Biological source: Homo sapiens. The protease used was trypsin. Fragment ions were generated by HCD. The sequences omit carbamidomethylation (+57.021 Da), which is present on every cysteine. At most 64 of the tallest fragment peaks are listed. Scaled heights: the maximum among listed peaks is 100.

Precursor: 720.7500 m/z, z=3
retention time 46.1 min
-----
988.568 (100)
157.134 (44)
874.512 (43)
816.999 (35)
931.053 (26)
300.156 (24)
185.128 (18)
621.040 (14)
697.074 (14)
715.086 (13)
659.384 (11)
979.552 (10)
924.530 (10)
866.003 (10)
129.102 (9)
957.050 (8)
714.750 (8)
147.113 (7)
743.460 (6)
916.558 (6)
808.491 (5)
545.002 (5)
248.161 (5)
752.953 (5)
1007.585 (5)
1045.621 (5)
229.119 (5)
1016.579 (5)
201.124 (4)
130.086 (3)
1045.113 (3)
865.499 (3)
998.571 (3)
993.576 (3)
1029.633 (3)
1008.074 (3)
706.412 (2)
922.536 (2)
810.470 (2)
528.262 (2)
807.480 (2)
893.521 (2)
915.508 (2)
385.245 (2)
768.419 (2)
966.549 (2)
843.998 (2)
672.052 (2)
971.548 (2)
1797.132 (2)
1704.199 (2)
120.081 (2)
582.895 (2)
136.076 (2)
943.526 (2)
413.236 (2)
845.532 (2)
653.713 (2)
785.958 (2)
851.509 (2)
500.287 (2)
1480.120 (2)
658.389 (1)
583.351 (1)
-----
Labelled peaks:
- y1 +K, 147.11
- y2 +T, 248.16
- y8, 916.56
- y9 +I, 1029.63
- y13(2+), 743.46
- y14(2+) +F, 817.00
- y15(2+) +D, 874.51
- y16(2+) +I, 931.05
- y16(3+), 621.04
- y17(2+) +D, 988.57
- y17(3+), 659.38
- y18(2+) +L, 1045.11
- y18(3+), 697.07
- b2 +AL, 185.13
- b3 +D, 300.16
- b4 +I, 413.24
- b5 +D, 528.26
- b14(2+), 785.96
- b17(2+) +LTQ, 957.05
- b18(2+) +T, 1007.59
- y1-H2O, 129.10
- y1-NH3, 130.09
- y14-NH3(2+), 808.49
- y15-H2O(2+), 865.50
- y15-NH3(2+), 866.00
- y16-NH3(2+), 922.54
- b18-H2O(2+), 998.57
- a2, 157.13
- a4, 385.25
- prec-H2O(3+), 714.75
- prec-NH3(3+), 715.09
- int LD-CO, 201.12
- int LD, 229.12
- imm. F, 120.08
- y18(2+) 13C, 1045.62
Call: ALDIDFATRKIAVRLTQTK
Conf.: 0.90
Mods: none; Molecular formula: C96H166N28O28; Monoisotopic mass: 2159.2426 Da; Precursor error: -6.7 ppm; Share of listed intensity explained: 85%; Backbone bonds with an ion: 11 of 18; Organism: Homo sapiens; Residues whose order the peaks leave open: A7-K10, A12-R14, L15-Q17